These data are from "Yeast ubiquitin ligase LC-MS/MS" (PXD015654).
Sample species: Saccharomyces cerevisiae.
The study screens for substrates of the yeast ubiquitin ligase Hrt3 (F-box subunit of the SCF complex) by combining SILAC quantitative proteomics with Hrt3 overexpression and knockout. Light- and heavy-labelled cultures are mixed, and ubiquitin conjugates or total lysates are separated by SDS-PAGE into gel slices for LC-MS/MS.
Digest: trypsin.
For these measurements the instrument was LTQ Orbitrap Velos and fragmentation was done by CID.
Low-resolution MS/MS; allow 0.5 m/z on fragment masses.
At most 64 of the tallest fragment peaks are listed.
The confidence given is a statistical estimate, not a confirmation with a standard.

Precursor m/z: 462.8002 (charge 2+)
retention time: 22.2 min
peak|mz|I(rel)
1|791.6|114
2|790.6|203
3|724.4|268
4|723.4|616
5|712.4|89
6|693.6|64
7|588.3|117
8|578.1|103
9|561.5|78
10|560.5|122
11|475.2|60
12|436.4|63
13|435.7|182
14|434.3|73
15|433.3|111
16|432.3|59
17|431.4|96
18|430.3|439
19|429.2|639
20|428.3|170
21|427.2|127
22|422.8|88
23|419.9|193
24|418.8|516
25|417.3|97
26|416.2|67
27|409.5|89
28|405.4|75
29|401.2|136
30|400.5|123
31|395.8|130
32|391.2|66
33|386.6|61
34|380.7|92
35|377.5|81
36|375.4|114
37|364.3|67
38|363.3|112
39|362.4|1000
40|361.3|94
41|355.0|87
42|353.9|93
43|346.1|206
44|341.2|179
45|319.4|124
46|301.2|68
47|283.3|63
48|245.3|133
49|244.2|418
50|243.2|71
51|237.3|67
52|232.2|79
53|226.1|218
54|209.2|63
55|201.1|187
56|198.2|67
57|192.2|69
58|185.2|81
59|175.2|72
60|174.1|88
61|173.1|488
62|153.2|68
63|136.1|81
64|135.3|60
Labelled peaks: 153.2 y1, 436.4 y4, 693.6 y6, 790.6 y7, 395.8 y7++, 232.2 b2, 361.3 b3, 135.3 y1-H2O, 136.1 y1-NH3, 192.2 y2-H2O, 791.6 y7 M+1
Peptide call: K[+6.0201]PEQLIGK[+6.0201] (about even)
Precursor neutral mass: 923.586 Da